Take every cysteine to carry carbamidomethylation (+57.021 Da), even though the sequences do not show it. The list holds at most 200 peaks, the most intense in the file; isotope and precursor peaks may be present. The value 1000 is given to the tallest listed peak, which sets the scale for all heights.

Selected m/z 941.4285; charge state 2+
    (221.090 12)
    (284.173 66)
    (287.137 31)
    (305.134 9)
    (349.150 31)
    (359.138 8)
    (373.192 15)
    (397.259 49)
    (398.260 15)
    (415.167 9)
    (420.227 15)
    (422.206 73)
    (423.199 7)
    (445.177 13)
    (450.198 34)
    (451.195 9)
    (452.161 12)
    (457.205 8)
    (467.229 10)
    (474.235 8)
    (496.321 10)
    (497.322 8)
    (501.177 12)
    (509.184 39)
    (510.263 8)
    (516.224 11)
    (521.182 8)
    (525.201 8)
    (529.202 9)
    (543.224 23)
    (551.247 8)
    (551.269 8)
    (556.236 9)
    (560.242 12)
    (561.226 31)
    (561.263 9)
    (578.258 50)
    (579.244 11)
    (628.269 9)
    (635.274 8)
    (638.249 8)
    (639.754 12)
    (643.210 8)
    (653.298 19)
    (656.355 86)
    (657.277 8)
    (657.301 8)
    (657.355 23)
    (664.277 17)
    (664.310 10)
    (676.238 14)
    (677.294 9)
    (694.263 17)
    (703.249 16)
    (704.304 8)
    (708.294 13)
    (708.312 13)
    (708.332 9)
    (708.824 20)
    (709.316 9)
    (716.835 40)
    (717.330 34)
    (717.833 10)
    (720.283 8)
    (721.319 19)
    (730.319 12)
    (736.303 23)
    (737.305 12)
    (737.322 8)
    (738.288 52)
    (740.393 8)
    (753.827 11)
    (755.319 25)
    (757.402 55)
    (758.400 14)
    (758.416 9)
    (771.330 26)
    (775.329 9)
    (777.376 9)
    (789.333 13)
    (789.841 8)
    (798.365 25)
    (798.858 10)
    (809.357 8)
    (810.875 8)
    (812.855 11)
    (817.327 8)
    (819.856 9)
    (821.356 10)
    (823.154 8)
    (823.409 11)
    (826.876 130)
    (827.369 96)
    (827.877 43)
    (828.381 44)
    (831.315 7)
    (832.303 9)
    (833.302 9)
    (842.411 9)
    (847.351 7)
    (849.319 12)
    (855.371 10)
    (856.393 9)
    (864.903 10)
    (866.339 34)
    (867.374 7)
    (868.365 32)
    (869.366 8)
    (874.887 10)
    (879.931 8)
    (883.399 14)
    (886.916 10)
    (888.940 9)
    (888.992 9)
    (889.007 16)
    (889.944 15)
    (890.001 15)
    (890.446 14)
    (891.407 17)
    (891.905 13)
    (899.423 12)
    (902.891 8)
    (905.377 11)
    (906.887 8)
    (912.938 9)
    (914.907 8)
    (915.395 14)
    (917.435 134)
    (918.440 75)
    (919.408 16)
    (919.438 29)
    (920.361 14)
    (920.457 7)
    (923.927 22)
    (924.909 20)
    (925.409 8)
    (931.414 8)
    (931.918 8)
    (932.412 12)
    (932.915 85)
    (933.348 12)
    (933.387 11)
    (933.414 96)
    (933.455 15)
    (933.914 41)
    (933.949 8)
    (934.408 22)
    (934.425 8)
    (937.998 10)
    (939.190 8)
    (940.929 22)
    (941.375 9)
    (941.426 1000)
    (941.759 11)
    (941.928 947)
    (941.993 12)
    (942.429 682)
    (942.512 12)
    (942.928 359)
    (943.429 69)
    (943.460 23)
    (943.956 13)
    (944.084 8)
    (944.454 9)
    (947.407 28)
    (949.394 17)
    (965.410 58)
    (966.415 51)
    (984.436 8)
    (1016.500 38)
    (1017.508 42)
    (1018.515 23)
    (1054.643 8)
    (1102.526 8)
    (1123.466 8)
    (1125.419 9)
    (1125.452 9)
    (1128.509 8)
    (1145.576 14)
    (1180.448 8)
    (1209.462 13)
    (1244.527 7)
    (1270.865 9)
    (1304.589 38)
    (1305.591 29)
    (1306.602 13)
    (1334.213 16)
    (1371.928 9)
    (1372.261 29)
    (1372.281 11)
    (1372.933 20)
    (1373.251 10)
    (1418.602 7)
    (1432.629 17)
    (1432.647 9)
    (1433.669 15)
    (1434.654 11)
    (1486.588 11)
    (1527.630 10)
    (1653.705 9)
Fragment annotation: 221.09 (int GY), 284.17 (y2), 287.14 (b3), 349.15 (int QGY), 373.19 (int CVI), 397.26 (y3), 398.26 (y3 13C), 422.21 (a4), 450.20 (b4), 452.16 (int YQC), 474.24 (int TCVI), 496.32 (y4), 509.18 (int GYQC), 516.22 (int QCQV), 521.18 (int VCTC), 560.24 (b5-H2O), 561.23 (b5-NH3), 578.26 (b5), 656.36 (y5), 657.36 (y5 13C), 708.31 (y11-NH3++), 716.84 (y11++), 720.28 (b6-H2O), 738.29 (b6), 757.40 (y6), 758.40 (y6 13C), 798.37 (y12++), 826.88 (y13++), 849.32 (b7-NH3), 866.34 (b7), 868.37 (b14++), 899.42 (y7-H2O), 917.44 (y7), 918.44 (y7 13C), 919.44 (y7 13C2), 932.41 (parent-H2O++), 932.92 (parent-NH3++), 933.41 (parent-NH3++ 13C), 933.91 (parent-NH3++ 13C2), 934.41 (parent-NH3++ 13C3), 941.43 (parent++), 941.93 (parent++ 13C), 942.43 (parent++ 13C2), 942.93 (parent++ 13C3), 947.41 (b8-H2O), 965.41 (b8), 966.42 (b8 13C), 1016.50 (y8), 1017.51 (y8 13C), 1018.52 (y8 13C2), 1125.45 (b9), 1209.46 (b10-NH3), 1304.59 (y10), 1305.59 (y10 13C), 1306.60 (y10 13C2), 1432.63 (y11)
Candidates:
  TQGYQCQVCTCVIHK [near certain]
PTMs: only the fixed ones
Chemical formula: C77H124N24O25S3
Precursor error: +4.9 ppm
Matched intensity: 73%
Backbone bonds with an ion: 13 of 14
Measured neutral mass: 1880.842 Da

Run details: The biological material was derived from Adineta vaga. The proteins underwent trypsin digestion. Instrument = timsTOF Pro.